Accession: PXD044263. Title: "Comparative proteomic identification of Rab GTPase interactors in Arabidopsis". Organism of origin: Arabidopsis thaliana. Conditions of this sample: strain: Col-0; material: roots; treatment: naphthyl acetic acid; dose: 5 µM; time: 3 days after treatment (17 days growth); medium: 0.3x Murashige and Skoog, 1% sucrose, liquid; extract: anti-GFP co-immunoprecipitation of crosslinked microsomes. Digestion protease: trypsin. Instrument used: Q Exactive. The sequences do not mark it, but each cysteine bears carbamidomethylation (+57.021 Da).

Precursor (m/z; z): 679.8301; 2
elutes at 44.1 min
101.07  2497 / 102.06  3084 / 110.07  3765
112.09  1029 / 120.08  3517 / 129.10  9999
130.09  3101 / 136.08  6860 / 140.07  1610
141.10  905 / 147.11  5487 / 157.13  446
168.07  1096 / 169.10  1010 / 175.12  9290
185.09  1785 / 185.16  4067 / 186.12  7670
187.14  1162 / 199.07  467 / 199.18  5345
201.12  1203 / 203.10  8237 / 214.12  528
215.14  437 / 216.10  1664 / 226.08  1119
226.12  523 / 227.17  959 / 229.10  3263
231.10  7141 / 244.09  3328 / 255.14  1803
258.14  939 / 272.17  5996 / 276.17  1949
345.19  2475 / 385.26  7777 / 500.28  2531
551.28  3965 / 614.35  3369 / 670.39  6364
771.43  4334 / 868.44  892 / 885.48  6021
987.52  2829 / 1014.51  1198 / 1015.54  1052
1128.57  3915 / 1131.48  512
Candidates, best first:
  TENENTGLDLPR (0.99)
Elemental formula: C55H91N17O23; Cleavages seen: 9 of 11; Measured neutral mass: 1357.646 Da; Order not fixed by the main ion series: T1-E2, G7-L8
Peak identities: immonium E 102.06 | immonium R-NH3 112.09 | y1 175.12 | a2 203.10 | int. NT 216.10 | int. EN-H2O 226.08 | b2 231.10 | int. EN 244.09 | y2-NH3 255.14 | y2 272.17 | y3 385.26 | y4 500.28 | y6 670.39 | y7 771.43 | y8-NH3 868.44 | y8 885.48 | y9 1014.51 | y10 1128.57